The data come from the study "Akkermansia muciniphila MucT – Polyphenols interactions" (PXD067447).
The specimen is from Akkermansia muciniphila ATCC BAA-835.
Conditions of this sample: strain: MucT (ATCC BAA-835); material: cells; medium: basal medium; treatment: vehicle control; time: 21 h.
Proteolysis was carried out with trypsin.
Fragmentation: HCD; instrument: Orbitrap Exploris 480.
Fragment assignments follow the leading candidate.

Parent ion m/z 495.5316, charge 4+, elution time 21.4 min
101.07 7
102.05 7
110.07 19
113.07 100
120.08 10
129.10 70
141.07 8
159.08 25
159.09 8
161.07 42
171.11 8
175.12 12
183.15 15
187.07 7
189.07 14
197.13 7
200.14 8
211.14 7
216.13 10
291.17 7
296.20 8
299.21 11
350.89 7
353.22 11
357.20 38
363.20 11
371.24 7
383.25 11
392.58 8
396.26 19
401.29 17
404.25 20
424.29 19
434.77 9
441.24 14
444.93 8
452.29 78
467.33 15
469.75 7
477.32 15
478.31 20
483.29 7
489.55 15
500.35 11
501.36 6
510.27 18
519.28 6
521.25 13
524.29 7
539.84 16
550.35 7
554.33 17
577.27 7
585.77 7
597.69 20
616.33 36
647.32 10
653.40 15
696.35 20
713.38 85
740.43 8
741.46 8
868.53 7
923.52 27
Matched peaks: 291.17 [y3] | 404.25 [y4] | 519.28 [y5] | 616.33 [y6] | 713.38 [y7] | 357.20 [y7++] | 923.52 [y9] | 597.69 [y17+++] | 189.07 [b2] | 129.10 [y1-H2O] | 216.13 [y2-H2O] | 161.07 [a2] | 441.24 [int. PTNK] | 554.33 [int. PTNKL] | 653.40 [int. PTNKLV]
Rank 1: GMPTNKLVSKPLPPDLGSK
Estimated confidence: fairly confident
Molecular formula: C88H151N23O26S
Mass error: +2.6 ppm
Intensity explained: 38%
Bonds covered: 7 of 18
From protein: Uncharacterized protein (Amuc_0174, B2ULX4)
Protein's organism: Akkermansia muciniphila
Neutral mass: 1978.097 Da
Order not shown by the fragments: G1-M2, P3-K10, P11-L12, G17-K19